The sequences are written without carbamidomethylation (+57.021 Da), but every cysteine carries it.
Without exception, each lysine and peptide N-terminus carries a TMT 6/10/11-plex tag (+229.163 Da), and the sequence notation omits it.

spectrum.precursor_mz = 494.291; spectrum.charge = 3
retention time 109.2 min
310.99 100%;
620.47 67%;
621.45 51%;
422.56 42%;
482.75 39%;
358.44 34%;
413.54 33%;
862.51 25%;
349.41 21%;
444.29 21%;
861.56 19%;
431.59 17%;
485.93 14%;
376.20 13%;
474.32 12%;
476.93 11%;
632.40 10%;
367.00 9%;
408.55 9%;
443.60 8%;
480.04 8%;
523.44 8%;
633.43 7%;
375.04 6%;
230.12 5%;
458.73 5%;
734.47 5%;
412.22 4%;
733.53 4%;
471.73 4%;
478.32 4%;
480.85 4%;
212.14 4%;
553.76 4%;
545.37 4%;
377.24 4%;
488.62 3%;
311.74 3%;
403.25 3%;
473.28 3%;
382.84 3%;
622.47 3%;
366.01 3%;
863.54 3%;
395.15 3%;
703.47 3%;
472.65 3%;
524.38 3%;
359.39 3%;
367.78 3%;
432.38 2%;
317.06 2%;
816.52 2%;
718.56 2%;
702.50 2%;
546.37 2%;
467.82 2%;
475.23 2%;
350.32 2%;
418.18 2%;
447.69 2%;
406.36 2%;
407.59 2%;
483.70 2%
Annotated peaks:
310.99 y_3++
358.44 b_5-H2O++
376.20 y_1
377.24 y_1 isotope
422.56 b_6-H2O++
431.59 b_6++
474.32 b_2
475.23 b_2 isotope
523.44 y_2
524.38 y_2 isotope
545.37 b_3
620.47 y_3
632.40 b_4
733.53 b_5
861.56 b_6
Sequence: LMASTQPFK (almost certain)
Modified residues: only the fixed ones
Chemical formula: C62[13C]8H115N13[15N]2O17S
Explained intensity: 48%
Cleavages seen: 7 of 8
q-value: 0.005
Organism: Homo sapiens
Observed mass: 1479.851 Da
Residues whose order the peaks leave open: L1-M2

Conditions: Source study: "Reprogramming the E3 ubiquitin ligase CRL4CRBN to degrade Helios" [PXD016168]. The sample was obtained from Homo sapiens. Conditions of this sample: run type: fraction series; strain: Jurkat; material: cells; health: T-cell acute lymphoblastic leukemia cell line; time: 4 hours; tmt channels: vehicle (DMSO) x3, ALV1 1 µM, ALV2 1 µM; fraction: 21. The protease used was trypsin. Instrument: Orbitrap Fusion Lumos (fragmentation by CID). Expect fragment mass errors of up to 0.5 m/z.